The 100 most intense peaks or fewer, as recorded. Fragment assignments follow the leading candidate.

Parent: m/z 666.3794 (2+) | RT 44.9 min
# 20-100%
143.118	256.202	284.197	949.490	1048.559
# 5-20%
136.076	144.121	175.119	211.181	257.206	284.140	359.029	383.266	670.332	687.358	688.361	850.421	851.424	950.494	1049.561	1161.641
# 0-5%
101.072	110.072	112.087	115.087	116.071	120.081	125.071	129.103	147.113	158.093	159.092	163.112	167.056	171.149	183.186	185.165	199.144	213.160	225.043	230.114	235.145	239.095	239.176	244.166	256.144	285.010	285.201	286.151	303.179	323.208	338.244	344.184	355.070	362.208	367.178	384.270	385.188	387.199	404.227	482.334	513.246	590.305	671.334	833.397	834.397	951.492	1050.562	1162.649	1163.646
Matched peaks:
101.072: immonium Q
112.087: immonium R-NH3
136.076: immonium Y
143.118: a1
144.121: a1 M+1
158.093: y1-NH3
159.092: immonium W
171.149: internal-VV-CO
175.119: y1
185.165: internal-LV-CO
199.144: internal-VV
213.160: internal-LV
230.114: internal-TQ
256.144: internal-PW-CO
256.202: a2
257.206: a2 M+1
284.140: internal-PW
284.197: b2
285.201: b2 M+1
286.151: y2-NH3
303.179: y2
344.184: y5 2+
362.208: internal-VVY
367.178: internal-PWT-H2O
383.266: b3
384.270: b3 M+1
385.188: internal-PWT
387.199: y3-NH3
404.227: y3
482.334: b4
513.246: internal-PWTQ
590.305: y4
670.332: y5-NH3
671.334: y5-NH3 M+1
687.358: y5
688.361: y5 M+1
833.397: y6-NH3
834.397: y6-NH3 M+1
850.421: y6
851.424: y6 M+1
949.490: y7
950.494: y7 M+1
951.492: y7 M+2
1048.559: y8
1049.561: y8 M+1
1050.562: y8 M+2
1161.641: y9
1162.649: y9 M+1
1163.646: y9 M+2
Call: (cam)-LLVVYPWTQR
ID confidence: 85%
Other possibilities: something unlisted 15%
Mods: carbamidomethylation on the N-terminus | Calculated mass: 1330.7398 Da | Intensity explained: 91% | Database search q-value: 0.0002 | Residues the ladder does not order: none

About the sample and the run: Material from Equus caballus was analysed. Synovial fluid treated with hyaluronidase and filtered; native or ProteoMiner-depleted; trypsin (plus Lys-C for depleted) digestion; nanoLC Q Exactive, 60, 90 or 120 min gradients. Recorded for this sample: material: synovial fluid; extract: native (no depletion). Proteolysis: trypsin. Instrument = Q Exactive.